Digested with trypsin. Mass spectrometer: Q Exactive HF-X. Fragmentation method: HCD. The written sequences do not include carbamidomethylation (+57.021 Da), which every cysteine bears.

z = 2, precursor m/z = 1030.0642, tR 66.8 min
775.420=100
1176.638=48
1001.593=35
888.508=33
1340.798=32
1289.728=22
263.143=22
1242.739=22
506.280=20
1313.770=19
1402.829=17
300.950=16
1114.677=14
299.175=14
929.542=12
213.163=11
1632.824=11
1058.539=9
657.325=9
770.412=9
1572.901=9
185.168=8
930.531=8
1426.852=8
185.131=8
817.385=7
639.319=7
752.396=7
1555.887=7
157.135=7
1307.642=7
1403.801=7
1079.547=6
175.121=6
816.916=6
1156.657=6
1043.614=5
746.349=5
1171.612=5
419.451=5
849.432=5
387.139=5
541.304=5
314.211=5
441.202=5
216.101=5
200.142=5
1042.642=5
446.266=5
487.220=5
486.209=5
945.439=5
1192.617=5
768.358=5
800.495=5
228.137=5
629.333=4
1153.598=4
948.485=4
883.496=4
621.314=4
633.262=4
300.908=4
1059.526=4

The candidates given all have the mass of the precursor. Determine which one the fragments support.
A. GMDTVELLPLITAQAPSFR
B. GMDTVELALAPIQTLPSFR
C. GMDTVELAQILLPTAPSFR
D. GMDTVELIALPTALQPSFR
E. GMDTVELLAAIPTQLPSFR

C

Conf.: 0.99
Ions assigned:
y7: 775.420
y9: 1001.593
y8: 888.508
y11: 1242.739
y4: 506.280
y12: 1313.770
y10: 1114.677
b10: 1058.539
y13: 1426.852
int(LA): 185.131
b8: 817.385
y14: 1555.887
int(LA-28): 157.135
y1: 175.121
b7: 746.349
b11: 1171.612
b4-18: 387.139
b5-18: 486.209
b9: 945.439
b11-18: 1153.598
b6: 633.262